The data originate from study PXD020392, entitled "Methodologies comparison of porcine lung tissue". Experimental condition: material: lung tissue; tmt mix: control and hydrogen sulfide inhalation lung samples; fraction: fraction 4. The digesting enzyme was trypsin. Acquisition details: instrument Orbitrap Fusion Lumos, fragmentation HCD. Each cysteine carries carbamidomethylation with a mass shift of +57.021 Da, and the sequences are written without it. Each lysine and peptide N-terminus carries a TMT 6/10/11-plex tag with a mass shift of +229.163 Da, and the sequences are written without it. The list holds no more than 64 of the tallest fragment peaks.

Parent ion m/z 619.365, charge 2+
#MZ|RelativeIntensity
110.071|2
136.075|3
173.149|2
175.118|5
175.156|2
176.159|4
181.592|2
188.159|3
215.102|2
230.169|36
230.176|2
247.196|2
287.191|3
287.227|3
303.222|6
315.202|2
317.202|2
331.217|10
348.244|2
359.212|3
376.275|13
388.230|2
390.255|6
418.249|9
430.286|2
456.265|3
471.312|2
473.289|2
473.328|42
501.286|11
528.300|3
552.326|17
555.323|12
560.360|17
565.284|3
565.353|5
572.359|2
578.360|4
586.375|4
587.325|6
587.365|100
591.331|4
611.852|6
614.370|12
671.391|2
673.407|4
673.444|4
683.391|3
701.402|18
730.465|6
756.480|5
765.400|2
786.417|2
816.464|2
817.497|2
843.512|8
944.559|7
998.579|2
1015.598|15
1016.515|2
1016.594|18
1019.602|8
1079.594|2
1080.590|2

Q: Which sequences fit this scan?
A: TSM(+15.99)LSPK, 0.99

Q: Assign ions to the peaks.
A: 230.169 -> tag ion; 303.222 -> a(1); 331.217 -> b(1); 376.275 -> y(1); 390.255 -> a(2); 418.249 -> b(2); 473.328 -> y(2); 501.286 -> b(3)-CH4SO; 560.360 -> y(3); 565.284 -> b(3); 587.365 -> parent-CH4SO++; 614.370 -> b(4)-CH4SO; 673.444 -> y(4); 701.402 -> b(5)-CH4SO; 756.480 -> y(5)-CH4SO; 765.400 -> b(5); 843.512 -> y(6)-CH4SO

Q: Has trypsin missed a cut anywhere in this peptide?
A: The peptide contains none.

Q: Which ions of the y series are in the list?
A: y1, y2, y3 and y4.

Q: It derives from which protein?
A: Vacuolar protein sorting-associated protein 35 (A0A480X4F2), residues 55 to 61 (not unique: other genes encoding it, 7).